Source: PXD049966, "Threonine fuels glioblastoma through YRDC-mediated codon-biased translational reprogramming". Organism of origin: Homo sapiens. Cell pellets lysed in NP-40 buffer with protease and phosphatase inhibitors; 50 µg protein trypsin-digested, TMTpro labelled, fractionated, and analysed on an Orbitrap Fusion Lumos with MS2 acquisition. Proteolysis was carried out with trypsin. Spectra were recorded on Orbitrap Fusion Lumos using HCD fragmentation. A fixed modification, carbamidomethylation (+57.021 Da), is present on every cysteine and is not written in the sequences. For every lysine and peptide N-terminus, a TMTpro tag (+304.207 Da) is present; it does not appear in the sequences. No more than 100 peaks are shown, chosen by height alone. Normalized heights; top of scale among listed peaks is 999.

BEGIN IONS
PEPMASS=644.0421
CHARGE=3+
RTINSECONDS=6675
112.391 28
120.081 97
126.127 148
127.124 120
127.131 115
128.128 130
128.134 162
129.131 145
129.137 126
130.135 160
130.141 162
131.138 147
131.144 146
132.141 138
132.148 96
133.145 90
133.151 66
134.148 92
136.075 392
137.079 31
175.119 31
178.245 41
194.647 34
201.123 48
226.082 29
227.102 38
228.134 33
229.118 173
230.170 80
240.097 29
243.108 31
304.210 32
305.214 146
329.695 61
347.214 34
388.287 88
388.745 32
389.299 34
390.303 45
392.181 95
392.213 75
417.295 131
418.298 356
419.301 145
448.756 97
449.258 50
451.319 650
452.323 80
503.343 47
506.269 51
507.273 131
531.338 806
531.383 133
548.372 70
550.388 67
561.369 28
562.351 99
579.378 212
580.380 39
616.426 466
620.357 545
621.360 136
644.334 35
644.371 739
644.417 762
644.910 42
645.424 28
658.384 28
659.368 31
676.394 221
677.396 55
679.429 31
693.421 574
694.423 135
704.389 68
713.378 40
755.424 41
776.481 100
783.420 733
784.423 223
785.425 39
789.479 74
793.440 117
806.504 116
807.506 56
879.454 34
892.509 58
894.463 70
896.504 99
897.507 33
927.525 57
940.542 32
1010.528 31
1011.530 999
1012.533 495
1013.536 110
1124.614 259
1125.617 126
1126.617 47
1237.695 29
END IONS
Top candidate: SDLYLDLINQK (secure, 99%)
Precursor mass error: -1.2 ppm
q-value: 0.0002
Observed mass: 1929.104 Da
Peak identities: 451.319 y1, 579.378 y2, 693.421 y3, 347.214 y3^2, 806.504 y4, 507.273 b2, 620.357 b3, 783.420 b4, 896.504 b5, 1011.530 b6, 1124.614 b7, 1237.695 b8, 561.369 y2-H2O, 562.351 y2-NH3, 676.394 y3-NH3, 789.479 y4-NH3, 755.424 a4, 201.123 int DL-CO, 228.134 int IN, 229.118 int DL, 243.108 int NQ, 392.181 int DLY, 136.075 immonium Y, 305.214 whole tag, 126.127 tag reporter, 127.124 tag reporter, 127.131 tag reporter, 128.128 tag reporter, 128.134 tag reporter, 129.131 tag reporter, 129.137 tag reporter, 130.135 tag reporter, 130.141 tag reporter, 131.138 tag reporter, 131.144 tag reporter, 132.141 tag reporter, 132.148 tag reporter, 133.145 tag reporter, 133.151 tag reporter, 134.148 tag reporter, 137.079 immonium Y M+1, 452.323 y1 M+1, 580.380 y2 M+1, 621.360 b3 M+1, 677.396 y3-NH3 M+1, 694.423 y3 M+1, 784.423 b4 M+1, 785.425 b4 M+2, 807.506 y4 M+1, 897.507 b5 M+1, 1012.533 b6 M+1, 1013.536 b6 M+2, 1125.617 b7 M+1, 1126.617 b7 M+2